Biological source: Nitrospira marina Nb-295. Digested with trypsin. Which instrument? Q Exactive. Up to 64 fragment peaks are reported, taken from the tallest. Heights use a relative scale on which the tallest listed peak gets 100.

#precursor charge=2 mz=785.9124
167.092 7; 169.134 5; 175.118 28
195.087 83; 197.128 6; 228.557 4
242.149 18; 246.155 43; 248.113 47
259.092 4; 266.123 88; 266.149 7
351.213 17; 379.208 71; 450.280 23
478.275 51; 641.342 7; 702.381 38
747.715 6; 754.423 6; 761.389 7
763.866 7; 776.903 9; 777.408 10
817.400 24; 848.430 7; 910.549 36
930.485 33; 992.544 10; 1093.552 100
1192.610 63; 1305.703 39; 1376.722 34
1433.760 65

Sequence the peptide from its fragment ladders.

The precursor at m/z 785.9124 with charge 2+ has a neutral mass of 1569.810 Da.

In the y series, reading runs from the C-terminus and begins at water plus a proton (19.018):
y1 175.118: +156.100 = R
y2 246.155: +71.037 = A
y 702.381: +456.226 = a gap, not read here
y 817.400: +115.019 = D
y 930.485: +113.085 = L/I
y 1093.552: +163.067 = Y
y 1192.610: +99.058 = V
y 1305.703: +113.093 = L/I
y 1376.722: +71.019 = A
y 1433.760: +57.038 = G
From the final y ion to the full peptide (MH+): 137.06 = H

b ladder, starting at 1.007 for a proton, read from the N-terminus:
b2 195.087: +194.080 = a mass that would fit G + H
b3 266.123: +71.036 = A
b4 379.208: +113.085 = L/I
b5 478.275: +99.067 = V
b6 641.342: +163.067 = Y
b7 754.423: +113.081 = L/I

From these steps alone: HGALVYLD{456.226}AR. Any L could be I.

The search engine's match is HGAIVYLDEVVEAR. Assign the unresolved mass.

- EVVE: calculated 456.222, observed 456.226
Its calculated mass is 1569.815 Da, and the precursor gives 1569.810.

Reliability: 0.99
What each peak is: {"1093.55": "y9", "266.12": "b3", "195.09": "b2", "379.21": "b4", "1433.76": "y13", "1192.61": "y10", "478.28": "b5", "248.11": "b3-H2O", "246.16": "y2", "1305.70": "y11", "702.38": "y6", "1376.72": "y12", "930.49": "y8", "175.12": "y1", "817.40": "y7", "450.28": "a5", "242.15": "int. GAI", "351.21": "a4", "777.41": "p-NH3^2", "776.90": "p-H2O^2", "641.34": "b6", "167.09": "a2", "754.42": "b7"}